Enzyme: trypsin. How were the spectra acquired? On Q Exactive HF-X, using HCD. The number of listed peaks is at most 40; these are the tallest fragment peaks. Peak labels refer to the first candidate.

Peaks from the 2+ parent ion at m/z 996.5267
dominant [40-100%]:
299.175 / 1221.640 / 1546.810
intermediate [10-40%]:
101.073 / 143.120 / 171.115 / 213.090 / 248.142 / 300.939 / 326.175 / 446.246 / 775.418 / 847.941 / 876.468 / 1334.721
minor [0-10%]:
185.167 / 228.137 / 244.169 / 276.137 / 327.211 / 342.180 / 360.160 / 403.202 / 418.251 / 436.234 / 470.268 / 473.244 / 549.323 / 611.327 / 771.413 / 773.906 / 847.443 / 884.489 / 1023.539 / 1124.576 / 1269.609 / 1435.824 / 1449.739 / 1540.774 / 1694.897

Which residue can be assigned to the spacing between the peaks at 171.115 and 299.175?
Subtraction gives 128.060, which matches the residue mass of glutamine (Q) (128.059).

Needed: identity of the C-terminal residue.
R (arginine).

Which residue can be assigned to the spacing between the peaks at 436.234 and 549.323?
Spacing 113.089 -> leucine or isoleucine (L/I), residue mass 113.084.

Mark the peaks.
- 436.234: y3 +FNR
- 549.323: y4 +L
- 775.418: y6 +PE
- 876.468: y7 +T
- 1023.539: y8 +F
- 1124.576: y9 +T
- 1221.640: y10 +P
- 611.327: y10^2
- 1334.721: y11 +L
- 1546.810: y13 +PD
- 773.906: y13^2
- 847.443: y14^2 +F
- 171.115: b2 +AV
- 299.175: b3 +Q
- 446.246: b4 +F
- 771.413: b7 +PDL
- 143.120: a2
- 418.251: a4
- 213.090: internal PD
- 228.137: internal VQ
- 248.142: internal QF-CO
- 276.137: internal QF
- 326.175: internal PDL
- 360.160: internal FPD
- 473.244: internal FPDL
- 101.073: Imm-Q
- 847.941: y14^2 13C

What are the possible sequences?
1) AVQFPDLPTFTPELFNR | 99%

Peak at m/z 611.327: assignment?
m/z 611.327 is identified as y10^2, representing the last 10 residues (PTFTPELFNR), charge 2+.

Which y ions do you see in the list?
y3, y4, y6, y7, y8, y9, y10, y11, y13 and y14.